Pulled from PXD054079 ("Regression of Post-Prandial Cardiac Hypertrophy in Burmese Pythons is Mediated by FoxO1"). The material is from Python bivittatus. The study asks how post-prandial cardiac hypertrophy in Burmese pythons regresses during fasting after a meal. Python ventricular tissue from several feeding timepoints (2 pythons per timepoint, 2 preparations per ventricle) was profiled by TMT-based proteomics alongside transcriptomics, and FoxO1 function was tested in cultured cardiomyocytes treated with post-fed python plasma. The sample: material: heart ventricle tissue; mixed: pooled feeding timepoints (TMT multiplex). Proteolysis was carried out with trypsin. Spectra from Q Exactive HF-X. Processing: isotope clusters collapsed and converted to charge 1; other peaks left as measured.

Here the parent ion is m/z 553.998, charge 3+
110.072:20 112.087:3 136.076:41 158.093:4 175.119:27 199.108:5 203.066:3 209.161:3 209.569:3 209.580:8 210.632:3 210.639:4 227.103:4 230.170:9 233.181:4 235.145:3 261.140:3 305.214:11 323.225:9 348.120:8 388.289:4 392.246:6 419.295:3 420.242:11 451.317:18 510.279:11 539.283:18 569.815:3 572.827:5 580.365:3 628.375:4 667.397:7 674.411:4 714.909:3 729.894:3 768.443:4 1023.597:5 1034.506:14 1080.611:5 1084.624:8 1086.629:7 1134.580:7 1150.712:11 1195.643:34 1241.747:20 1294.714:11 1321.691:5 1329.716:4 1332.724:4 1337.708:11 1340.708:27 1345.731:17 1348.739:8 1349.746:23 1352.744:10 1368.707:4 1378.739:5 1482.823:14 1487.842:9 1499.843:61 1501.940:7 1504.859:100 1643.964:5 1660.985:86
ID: [TMTpro]-DALNK[TMTpro]PTHR (prob. 0.90)
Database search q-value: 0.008
Protein match: Alpha-1-syntrophin (SNTA1, A0A9F2WJG2)
Protein positions: 317-325
Species: Python bivittatus
Measured neutral mass: 1658.972 Da
Peak annotations:
110.072 20 immonium H
112.087 3 immonium R-NH3
136.076 41 none
158.093 4 y1-NH3
175.119 27 y1
199.108 5 none
203.066 3 none
209.161 3 none
209.569 3 none
209.580 8 none
210.632 3 none
210.639 4 none
227.103 4 none
230.170 9 none
233.181 4 none
235.145 3 none
261.140 3 none
305.214 11 intact tag
323.225 9 none
348.120 8 none
388.289 4 none
392.246 6 a1
419.295 3 none
420.242 11 b1
451.317 18 none
510.279 11 y4
539.283 18 none
569.815 3 none
572.827 5 none
580.365 3 none
628.375 4 none
667.397 7 none
674.411 4 none
714.909 3 none
729.894 3 none
768.443 4 none
1023.597 5 none
1034.506 14 none
1080.611 5 none
1084.624 8 none
1086.629 7 none
1134.580 7 none
1150.712 11 b5
1195.643 34 none
1241.747 20 none
1294.714 11 none
1321.691 5 none
1329.716 4 none
1332.724 4 none
1337.708 11 none
1340.708 27 none
1345.731 17 none
1348.739 8 none
1349.746 23 none
1352.744 10 none
1368.707 4 none
1378.739 5 none
1482.823 14 none
1487.842 9 none
1499.843 61 none
1501.940 7 none
1504.859 100 none
1643.964 5 none
1660.985 86 none